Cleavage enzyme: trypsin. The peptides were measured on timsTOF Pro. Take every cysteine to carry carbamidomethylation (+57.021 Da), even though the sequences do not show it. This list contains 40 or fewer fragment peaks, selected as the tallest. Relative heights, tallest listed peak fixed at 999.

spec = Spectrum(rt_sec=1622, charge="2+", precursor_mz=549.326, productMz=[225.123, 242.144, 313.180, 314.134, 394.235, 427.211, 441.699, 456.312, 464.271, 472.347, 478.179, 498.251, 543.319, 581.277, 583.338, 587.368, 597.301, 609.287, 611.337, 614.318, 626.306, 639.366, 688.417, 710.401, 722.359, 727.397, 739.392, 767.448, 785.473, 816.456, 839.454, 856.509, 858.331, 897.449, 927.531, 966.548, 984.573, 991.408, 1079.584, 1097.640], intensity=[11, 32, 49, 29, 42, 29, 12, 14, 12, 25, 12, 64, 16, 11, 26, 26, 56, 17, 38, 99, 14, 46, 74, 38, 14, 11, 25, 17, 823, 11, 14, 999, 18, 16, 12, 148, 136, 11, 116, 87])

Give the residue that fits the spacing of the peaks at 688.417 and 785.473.
It works out to 97.056, which fits proline (P) (residue mass 97.053).

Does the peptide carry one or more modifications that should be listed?
No, nothing to report.

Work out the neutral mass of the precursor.
1096.637 Da, from (m/z − 1.00728) × 2.

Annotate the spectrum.
y4 472.347
y5 +D 587.368
y6 +T 688.417
y7 +P 785.473
y8 +A 856.509
y9 +Q 984.573
b2 +IQ 242.144
b3 +A 313.180
b6 +PTD 626.306
b7 +I 739.392
y7-H2O 767.448
y9-H2O 966.548
b2-NH3 225.123
b6-NH3 609.287
b7-NH3 722.359
PTD internal 314.134
PTDIIV internal 639.366

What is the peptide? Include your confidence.
#1 IQAPTDIIVK - 0.99